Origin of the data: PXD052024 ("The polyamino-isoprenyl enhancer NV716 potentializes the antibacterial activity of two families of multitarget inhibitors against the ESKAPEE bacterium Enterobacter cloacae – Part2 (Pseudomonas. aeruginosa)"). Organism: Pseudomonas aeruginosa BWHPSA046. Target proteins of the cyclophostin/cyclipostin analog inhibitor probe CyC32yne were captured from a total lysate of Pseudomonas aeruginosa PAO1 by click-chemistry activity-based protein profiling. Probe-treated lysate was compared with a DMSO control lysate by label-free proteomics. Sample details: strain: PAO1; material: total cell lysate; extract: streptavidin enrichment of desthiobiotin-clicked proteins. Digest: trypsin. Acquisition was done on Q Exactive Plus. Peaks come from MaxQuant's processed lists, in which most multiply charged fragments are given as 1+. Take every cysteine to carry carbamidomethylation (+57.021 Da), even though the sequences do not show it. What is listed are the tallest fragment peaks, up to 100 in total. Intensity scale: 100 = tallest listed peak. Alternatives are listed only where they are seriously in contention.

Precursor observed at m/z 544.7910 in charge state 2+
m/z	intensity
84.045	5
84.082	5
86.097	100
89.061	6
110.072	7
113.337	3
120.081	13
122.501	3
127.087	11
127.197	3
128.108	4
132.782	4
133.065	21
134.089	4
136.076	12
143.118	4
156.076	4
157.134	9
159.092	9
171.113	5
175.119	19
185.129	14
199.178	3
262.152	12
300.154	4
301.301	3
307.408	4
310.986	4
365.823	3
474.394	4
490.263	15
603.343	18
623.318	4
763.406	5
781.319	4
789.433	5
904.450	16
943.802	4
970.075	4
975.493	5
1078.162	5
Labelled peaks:
86.097  imm(L/I)
157.134  a2
159.092  imm(W)
175.119  y1
185.129  b2
262.152  y2
300.154  b3
490.263  y4
603.343  y5
789.433  y6
904.450  y7
975.493  y8
Putative peptide: LADWLLDSR
Reliability: very strong
Explained intensity: 58%
Cleavages seen: 7 of 8
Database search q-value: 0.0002
Stretches of unproven order: L6-D7